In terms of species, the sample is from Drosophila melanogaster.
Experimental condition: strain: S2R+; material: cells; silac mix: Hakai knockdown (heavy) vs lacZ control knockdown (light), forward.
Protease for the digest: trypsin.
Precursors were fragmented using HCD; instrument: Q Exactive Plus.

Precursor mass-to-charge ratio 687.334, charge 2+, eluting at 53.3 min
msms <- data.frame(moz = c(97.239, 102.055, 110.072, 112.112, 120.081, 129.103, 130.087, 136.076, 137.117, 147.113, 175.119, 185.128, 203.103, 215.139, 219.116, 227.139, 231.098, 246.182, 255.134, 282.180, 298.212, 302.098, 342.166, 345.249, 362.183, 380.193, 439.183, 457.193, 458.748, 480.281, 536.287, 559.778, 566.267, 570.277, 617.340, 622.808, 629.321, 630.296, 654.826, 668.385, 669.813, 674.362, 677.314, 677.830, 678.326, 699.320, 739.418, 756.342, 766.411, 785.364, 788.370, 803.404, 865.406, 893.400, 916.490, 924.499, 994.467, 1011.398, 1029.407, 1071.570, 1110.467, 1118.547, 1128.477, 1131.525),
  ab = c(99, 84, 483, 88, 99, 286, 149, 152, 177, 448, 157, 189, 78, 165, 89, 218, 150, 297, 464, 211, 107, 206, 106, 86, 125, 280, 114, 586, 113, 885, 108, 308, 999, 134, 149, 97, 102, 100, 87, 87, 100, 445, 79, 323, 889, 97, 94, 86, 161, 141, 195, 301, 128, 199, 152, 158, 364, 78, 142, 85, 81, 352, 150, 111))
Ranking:
1. ELHC[Nethylmaleimide]SNGYVVK, confident
PTMs: N-ethylmaleimide on C4; Molecular formula: C60H92N16O19S; Calculated mass: 1372.6445 Da; Matched intensity: 41%; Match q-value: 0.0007; Precursor neutral mass: 1372.653 Da
What each peak is:
- a1, 102.055
- imm H, 110.072
- y1-H2O, 129.103
- y1-NH3, 130.087
- imm Y, 136.076
- y1, 147.113
- a2, 215.139
- y2, 246.182
- y3, 345.249
- b3-H2O, 362.183
- b3, 380.193
- y9^2+, 566.267
- y10^2+, 622.808
- precursor-H2O^2+, 678.326
- y7, 766.411
- y8, 994.467
- b8-H2O, 1011.398
- b8, 1029.407
- b9-H2O, 1110.467
- b9, 1128.477
- y9, 1131.525